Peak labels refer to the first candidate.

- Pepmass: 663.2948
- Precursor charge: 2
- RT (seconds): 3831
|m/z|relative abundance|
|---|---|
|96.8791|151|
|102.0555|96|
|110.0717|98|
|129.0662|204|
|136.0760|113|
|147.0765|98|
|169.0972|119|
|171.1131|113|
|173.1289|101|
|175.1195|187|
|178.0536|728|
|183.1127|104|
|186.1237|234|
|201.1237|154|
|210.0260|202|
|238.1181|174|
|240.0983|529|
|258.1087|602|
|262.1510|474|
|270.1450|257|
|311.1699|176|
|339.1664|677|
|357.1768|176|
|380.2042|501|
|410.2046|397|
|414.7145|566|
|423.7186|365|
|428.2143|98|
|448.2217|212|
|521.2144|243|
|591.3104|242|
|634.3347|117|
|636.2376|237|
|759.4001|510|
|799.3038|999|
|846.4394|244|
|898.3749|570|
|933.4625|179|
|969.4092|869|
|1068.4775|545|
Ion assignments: y1 175.12 | y4 521.21 | y5 636.24 | y6 799.30 | y7 898.37 | y8 969.41 | y9 1068.48 | b2 258.11 | b3 357.18 | b4 428.21 | b2-H2O 240.10 | b3-H2O 339.17 | b4-H2O 410.20 | a1 102.06 | internal VA 171.11 | Imm-Y 136.08
Proposed sequence: EQVAVYDC[Carbamidomethyl]GER
Match confidence: 99%
Could also be: none found
Mods: carbamidomethylation on C8; Elemental formula: C54H84N16O21S; Calculated mass: 1324.5718 Da; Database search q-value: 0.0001; Species: Saccharomyces cerevisiae

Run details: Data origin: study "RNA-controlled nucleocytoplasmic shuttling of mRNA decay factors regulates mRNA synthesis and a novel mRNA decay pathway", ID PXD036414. Taxon: Saccharomyces cerevisiae. Recorded for this sample: treatment: anti-FLAG pull-down (bait Xrn1-FLAG); extract: SDS-PAGE in-gel tryptic digest. The proteins underwent trypsin digestion. Fragmentation: HCD; instrument: Q Exactive.